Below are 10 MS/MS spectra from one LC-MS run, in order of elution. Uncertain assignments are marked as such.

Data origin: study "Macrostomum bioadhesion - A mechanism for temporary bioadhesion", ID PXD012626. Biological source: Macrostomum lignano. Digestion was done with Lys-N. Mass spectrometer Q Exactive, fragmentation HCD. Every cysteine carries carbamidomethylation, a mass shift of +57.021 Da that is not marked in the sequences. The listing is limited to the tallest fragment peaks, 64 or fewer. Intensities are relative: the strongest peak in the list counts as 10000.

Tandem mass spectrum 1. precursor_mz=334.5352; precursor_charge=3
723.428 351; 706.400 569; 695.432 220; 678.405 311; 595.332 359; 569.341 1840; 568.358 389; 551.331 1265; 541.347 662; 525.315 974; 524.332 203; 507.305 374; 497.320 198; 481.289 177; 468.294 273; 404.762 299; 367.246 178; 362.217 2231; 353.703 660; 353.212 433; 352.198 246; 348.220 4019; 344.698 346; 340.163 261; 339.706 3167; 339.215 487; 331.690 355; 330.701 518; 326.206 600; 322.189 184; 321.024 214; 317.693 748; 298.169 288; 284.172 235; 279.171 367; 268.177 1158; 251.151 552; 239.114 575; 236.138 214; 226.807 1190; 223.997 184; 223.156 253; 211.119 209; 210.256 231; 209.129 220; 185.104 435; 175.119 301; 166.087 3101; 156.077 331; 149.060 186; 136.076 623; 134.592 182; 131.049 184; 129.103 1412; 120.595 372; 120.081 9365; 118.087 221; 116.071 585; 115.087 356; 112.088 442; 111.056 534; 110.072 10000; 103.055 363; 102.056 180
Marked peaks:
  166.09 y1
  279.17 y2
  723.43 b6
  362.22 b6(2+)
  268.18 b2-NH3
  134.59 b2-NH3(2+)
  367.25 b3-NH3
  468.29 b4-NH3
  568.36 b5-H2O
  569.34 b5-NH3
  706.40 b6-NH3
  353.21 b6-H2O(2+)
  353.70 b6-NH3(2+)
  695.43 a6
  211.12 int(TH-CO)
  223.16 int(HI-CO)
  239.11 int(TH)
  251.15 int(HI)
  340.16 int(TTH)
  352.20 int(THI)
  110.07 immonium H
  112.09 immonium R-NH3
  120.08 immonium F
Top candidate: KRVTTHIF
Posterior probability: 60%
Could also be: -

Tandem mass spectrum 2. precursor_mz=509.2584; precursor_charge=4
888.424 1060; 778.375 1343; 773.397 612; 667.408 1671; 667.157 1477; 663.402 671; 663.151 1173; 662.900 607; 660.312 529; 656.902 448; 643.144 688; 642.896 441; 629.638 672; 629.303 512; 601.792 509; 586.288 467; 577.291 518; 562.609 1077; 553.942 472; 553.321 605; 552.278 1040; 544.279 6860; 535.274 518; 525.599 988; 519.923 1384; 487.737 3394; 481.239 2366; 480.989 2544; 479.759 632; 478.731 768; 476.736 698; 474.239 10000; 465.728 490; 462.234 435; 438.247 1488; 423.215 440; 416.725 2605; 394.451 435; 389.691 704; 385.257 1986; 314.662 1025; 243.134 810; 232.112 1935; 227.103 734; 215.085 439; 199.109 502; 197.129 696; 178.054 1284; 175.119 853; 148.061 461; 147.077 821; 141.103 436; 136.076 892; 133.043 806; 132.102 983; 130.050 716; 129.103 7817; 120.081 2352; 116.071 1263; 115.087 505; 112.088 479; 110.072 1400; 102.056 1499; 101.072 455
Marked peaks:
  132.10 y1
  479.76 y8(2+)
  544.28 y9(2+)
  601.79 y10(2+)
  416.73 b7(2+)
  474.24 b8(2+)
  525.60 b13(3+)
  243.13 y2-H2O
  535.27 y9-H2O(2+)
  553.32 b5-NH3
  465.73 b8-NH3(2+)
  101.07 immonium Q
  102.06 immonium E
  112.09 immonium R-NH3
  120.08 immonium F
Top candidate: RRVASFDDERARDQAEI
Posterior probability: 90%
Could also be: -
Calculated monoisotopic mass: 2033.0039 Da
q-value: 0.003

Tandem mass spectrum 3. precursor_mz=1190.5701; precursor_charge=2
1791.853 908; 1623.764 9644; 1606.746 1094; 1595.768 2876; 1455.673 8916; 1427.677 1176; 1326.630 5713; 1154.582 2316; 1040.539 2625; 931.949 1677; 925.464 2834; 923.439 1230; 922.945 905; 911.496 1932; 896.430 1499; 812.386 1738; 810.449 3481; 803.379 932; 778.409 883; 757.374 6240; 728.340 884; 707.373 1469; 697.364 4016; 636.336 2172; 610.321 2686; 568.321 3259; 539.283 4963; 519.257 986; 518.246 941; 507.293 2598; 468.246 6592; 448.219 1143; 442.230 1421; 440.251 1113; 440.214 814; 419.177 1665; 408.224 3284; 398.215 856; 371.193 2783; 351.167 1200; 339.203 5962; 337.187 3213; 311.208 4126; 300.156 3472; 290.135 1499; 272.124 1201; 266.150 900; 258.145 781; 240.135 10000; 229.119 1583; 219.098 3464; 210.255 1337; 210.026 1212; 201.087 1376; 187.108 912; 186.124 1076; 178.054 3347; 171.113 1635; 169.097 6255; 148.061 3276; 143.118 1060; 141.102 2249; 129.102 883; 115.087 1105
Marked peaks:
  148.06 y1
  219.10 y2
  290.14 y3
  419.18 y4
  518.25 y5
  757.37 y8
  925.46 y10
  398.22 b4
  568.32 b6
  697.36 b7
  810.45 b8
  911.50 b9
  1040.54 b10
  1154.58 b11
  1326.63 b13
  1455.67 b14
  728.34 b14(2+)
  1623.76 b16
  812.39 b16(2+)
  1791.85 b18
  896.43 b18(2+)
  931.95 b19(2+)
  201.09 y2-H2O
  272.12 y3-H2O
  1606.75 b16-NH3
  803.38 b16-H2O(2+)
  922.95 b19-H2O(2+)
  923.44 b19-NH3(2+)
  1427.68 a14
  1595.77 a16
  141.10 int(PA-CO)
  143.12 int(AV-CO)
  169.10 int(PA)
  171.11 int(AV)
  229.12 int(VE)
  240.14 int(APA)
  266.15 int(PAP)
  300.16 int(AVE)
  337.19 int(PAPA)
  339.20 int(PAAV)
  371.19 int(AAVE)
  408.22 int(PAPAA)
  468.25 int(PAAVE)
  507.29 int(PAPAAV)
  539.28 int(PAAVEA)
Top candidate: SGPRAVELTENGDEPAPAAVEAAE
Posterior probability: 50%
Could also be: SGPRAVEITENGDEPAPAAVEAAE (50%)

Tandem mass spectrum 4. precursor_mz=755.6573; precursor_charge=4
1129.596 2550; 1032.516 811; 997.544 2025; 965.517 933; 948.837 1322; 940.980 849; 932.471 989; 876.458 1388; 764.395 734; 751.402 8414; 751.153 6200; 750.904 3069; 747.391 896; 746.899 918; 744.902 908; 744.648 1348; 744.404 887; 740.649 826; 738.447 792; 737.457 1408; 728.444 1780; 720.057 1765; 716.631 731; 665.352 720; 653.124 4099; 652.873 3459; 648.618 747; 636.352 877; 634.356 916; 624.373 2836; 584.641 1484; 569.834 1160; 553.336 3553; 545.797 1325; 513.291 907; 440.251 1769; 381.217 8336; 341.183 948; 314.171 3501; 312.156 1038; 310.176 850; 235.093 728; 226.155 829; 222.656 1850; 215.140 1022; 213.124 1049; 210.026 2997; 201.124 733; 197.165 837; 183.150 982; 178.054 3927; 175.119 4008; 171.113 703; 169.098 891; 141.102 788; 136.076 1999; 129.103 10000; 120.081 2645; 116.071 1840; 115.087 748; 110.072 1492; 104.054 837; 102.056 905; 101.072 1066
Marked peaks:
  175.12 y1
  222.66 y3(2+)
  381.22 y6(2+)
  876.46 y7
  545.80 y9(2+)
  584.64 y15(3+)
  940.98 y16(2+)
  665.35 y17(3+)
  764.40 y20(3+)
  728.44 b6
  513.29 b9(2+)
  569.83 b10(2+)
  634.36 b11(2+)
  751.40 b13(2+)
  1129.60 b20(2+)
  948.84 b25(3+)
  744.40 y6-NH3
  932.47 y16-NH3(2+)
  750.90 p-H2O(4+)
  751.15 p-NH3(4+)
  141.10 int(PA-CO)
  169.10 int(PA)
  215.14 int(IT)
  226.16 int(KP)
  314.17 int(AEL)
  102.06 immonium E
  120.08 immonium F
Top candidate: KIRDSKPAELESFVGRDITDSTELRR via the M+1 peak
Posterior probability: 90%
Could also be: -
Calculated monoisotopic mass: 3017.5894 Da
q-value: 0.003

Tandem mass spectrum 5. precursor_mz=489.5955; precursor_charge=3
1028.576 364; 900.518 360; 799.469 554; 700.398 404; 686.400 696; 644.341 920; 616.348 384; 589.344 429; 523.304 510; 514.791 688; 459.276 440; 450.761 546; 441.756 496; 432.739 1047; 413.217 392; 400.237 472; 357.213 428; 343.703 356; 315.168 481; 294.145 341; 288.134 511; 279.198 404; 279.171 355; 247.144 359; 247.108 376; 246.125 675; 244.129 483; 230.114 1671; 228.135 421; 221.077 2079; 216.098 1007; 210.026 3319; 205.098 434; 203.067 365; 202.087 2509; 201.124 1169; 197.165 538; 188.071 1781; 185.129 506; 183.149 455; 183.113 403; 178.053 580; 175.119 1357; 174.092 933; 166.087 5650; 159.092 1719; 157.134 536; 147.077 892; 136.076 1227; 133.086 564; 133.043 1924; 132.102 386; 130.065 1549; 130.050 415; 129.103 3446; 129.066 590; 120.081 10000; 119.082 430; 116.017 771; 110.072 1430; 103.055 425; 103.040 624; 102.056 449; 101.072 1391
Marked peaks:
  166.09 y1
  279.17 y2
  129.10 b2(2+)
  700.40 b6
  799.47 b7
  400.24 b7(2+)
  900.52 b8
  450.76 b8(2+)
  1028.58 b9
  514.79 b9(2+)
  441.76 b8-H2O(2+)
  315.17 int(SQV)
  357.21 int(KDI)
  101.07 immonium Q
  120.08 immonium F
  133.04 immonium C(cam)
Top candidate: KKDISQVTQCLF
Posterior probability: 99%
Could also be: -
Calculated monoisotopic mass: 1465.7599 Da
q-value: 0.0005

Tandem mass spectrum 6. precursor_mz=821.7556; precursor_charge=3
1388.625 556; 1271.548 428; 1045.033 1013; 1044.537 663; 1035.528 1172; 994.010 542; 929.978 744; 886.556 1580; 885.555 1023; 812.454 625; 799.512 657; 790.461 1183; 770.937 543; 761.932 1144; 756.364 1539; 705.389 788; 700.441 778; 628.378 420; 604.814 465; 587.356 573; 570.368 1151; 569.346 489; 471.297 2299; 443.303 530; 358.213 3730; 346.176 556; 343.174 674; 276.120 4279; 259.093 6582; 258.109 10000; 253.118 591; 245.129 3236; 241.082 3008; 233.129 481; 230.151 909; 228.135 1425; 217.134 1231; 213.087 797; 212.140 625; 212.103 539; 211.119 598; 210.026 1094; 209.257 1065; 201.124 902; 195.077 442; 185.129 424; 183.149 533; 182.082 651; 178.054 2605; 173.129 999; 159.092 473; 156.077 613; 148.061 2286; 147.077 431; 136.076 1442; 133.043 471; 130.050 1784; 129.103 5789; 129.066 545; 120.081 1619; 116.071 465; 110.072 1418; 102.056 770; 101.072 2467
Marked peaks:
  148.06 y1
  276.12 y2
  230.15 b2
  587.36 b5
  700.44 b6
  799.51 b7
  929.98 b16(2+)
  994.01 b17(2+)
  1044.54 b18(2+)
  130.05 y1-H2O
  258.11 y2-H2O
  259.09 y2-NH3
  212.14 b2-H2O
  569.35 b5-H2O
  1035.53 b18-H2O(2+)
  346.18 int(TPF)
  358.21 int(PFI)
  471.30 int(PFIL)
  570.37 int(PFILV)
  101.07 immonium Q
  102.06 immonium E
  120.08 immonium F
  133.04 immonium C(cam)
  1045.03 b18(2+) 13C
Top candidate: KTPFILVGTQCDLRNDQTVQE via the M+1 peak
Posterior probability: 90%
Could also be: -
Calculated monoisotopic mass: 2461.2271 Da
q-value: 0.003

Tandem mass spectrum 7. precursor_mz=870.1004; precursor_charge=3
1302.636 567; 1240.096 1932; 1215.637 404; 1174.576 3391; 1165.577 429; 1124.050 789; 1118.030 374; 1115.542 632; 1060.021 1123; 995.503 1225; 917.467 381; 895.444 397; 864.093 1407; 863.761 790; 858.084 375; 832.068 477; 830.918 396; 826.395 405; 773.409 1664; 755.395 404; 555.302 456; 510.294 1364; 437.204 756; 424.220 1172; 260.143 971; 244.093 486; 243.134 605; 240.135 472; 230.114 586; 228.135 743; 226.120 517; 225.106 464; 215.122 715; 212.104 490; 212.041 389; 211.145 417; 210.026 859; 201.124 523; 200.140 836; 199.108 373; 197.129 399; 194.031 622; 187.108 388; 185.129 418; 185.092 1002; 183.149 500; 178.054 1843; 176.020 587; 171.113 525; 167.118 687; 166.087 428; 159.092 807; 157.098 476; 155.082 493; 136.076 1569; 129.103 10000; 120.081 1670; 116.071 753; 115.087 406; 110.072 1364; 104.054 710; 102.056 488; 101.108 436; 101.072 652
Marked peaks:
  773.41 y12(2+)
  830.92 y13(2+)
  895.44 y14(2+)
  995.50 y16(2+)
  1060.02 y17(2+)
  1124.05 y18(2+)
  1240.10 y20(2+)
  260.14 b2
  1174.58 b19(2+)
  243.13 y2-NH3
  1115.54 y18-NH3(2+)
  101.11 a1
  863.76 p-H2O(3+)
  864.09 p-NH3(3+)
  101.07 immonium Q
  102.06 immonium E
  104.05 immonium M
Top candidate: KMTQETVEDLERVKRDMEEQI via the M+1 peak
Posterior probability: 90%
Could also be: -
Calculated monoisotopic mass: 2606.2680 Da
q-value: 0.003

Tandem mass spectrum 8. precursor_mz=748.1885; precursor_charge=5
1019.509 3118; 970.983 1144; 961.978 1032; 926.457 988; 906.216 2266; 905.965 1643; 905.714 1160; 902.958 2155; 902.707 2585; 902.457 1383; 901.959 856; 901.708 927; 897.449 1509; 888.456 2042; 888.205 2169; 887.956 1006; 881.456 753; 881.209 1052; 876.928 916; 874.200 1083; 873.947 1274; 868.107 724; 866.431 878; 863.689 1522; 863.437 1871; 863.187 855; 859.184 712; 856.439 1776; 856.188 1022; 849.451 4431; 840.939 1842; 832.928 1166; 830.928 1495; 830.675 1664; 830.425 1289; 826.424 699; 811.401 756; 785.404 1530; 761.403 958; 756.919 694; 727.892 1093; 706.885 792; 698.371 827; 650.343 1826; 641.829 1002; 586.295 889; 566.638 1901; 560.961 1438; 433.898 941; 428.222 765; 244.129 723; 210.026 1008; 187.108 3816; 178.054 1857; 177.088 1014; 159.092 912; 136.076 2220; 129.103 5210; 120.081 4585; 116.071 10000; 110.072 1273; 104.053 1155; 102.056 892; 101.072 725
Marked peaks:
  116.07 y1
  187.11 y2
  832.93 y14(2+)
  897.45 y15(2+)
  970.98 y16(2+)
  1019.51 y17(2+)
  244.13 b2
  650.34 b12(2+)
  433.90 b12(3+)
  706.89 b13(2+)
  849.45 b16(2+)
  566.64 b16(3+)
  961.98 y16-H2O(2+)
  641.83 b12-NH3(2+)
  698.37 b13-NH3(2+)
  840.94 b16-NH3(2+)
  101.07 immonium Q
  102.06 immonium E
  104.05 immonium M
  120.08 immonium F
  136.08 immonium Y
Top candidate: KDTSARLQRAGDLVADPFEISTIRREDYNMVAP via the M+2 peak
Posterior probability: 90%
Could also be: -
Calculated monoisotopic mass: 3733.8846 Da
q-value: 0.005

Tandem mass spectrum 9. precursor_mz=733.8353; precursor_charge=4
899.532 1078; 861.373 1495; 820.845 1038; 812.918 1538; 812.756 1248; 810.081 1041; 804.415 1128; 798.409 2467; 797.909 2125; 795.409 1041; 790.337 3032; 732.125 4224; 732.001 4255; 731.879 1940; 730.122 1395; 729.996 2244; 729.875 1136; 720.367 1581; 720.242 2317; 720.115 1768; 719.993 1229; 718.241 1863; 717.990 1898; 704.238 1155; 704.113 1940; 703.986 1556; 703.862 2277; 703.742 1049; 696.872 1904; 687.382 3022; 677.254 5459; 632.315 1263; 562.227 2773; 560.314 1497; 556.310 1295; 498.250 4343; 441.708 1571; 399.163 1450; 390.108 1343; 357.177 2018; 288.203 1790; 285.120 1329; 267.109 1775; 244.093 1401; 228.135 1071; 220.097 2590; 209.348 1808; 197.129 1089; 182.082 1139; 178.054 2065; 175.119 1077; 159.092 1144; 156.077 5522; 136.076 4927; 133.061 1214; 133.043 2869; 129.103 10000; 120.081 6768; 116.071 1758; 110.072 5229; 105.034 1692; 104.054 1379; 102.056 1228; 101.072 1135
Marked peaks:
  156.08 y1
  285.12 y2
  399.16 y3
  562.23 y4
  677.25 y5
  790.34 y6
  861.37 y7
  556.31 b5
  560.31 b10(2+)
  696.87 b12(2+)
  797.91 b14(2+)
  267.11 y2-H2O
  390.11 int(CND)
  101.07 immonium Q
  102.06 immonium E
  104.05 immonium M
  110.07 immonium H
  133.04 immonium C(cam)
  136.08 immonium Y
  798.41 b14(2+) 13C
Top candidate: KQDALIELAHICAMCNDSAIDYNEH via the M+1 peak
Posterior probability: 90%
Could also be: -
Calculated monoisotopic mass: 2930.2997 Da
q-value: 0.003

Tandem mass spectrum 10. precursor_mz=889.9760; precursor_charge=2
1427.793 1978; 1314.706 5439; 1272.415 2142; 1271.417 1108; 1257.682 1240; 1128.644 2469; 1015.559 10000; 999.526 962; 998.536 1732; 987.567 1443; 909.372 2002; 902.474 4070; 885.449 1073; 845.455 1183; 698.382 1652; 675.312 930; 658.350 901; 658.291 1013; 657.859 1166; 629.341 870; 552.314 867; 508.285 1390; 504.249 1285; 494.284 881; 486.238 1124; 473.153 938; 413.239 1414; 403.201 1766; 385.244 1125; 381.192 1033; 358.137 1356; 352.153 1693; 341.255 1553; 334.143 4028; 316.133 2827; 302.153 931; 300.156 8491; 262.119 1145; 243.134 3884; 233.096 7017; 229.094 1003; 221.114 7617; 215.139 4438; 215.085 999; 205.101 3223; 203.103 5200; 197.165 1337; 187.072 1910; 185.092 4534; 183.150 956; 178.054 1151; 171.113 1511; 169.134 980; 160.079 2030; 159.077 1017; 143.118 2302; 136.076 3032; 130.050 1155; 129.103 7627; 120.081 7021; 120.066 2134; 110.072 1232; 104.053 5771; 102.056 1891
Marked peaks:
  120.07 y1
  221.11 y2
  352.15 y3
  341.26 b3
  698.38 b6
  845.46 b7
  902.47 b8
  1015.56 b9
  508.29 b9(2+)
  1128.64 b10
  1257.68 b11
  629.34 b11(2+)
  1314.71 b12
  657.86 b12(2+)
  1427.79 b13
  102.06 y1-H2O
  203.10 y2-H2O
  334.14 y3-H2O
  504.25 y5-H2O
  552.31 b5-NH3
  885.45 b8-NH3
  998.54 b9-NH3
  987.57 a9
  143.12 int(GI-CO)
  159.08 int(EG-CO)
  171.11 int(GI)
  187.07 int(EG)
  205.10 int(MT-CO)
  215.09 int(MT-H2O)
  215.14 int(LE-CO)
  229.09 int(NN)
  233.10 int(MT)
  243.13 int(LE)
  300.16 int(LEG)
  302.15 int(GLM)
  358.14 int(NNE)
  403.20 int(GLMT)
  413.24 int(GILE)
  104.05 immonium M
  120.08 immonium F
Top candidate: KVINNEFGILEGLMTT
Posterior probability: 99%
Could also be: -
Calculated monoisotopic mass: 1777.9284 Da
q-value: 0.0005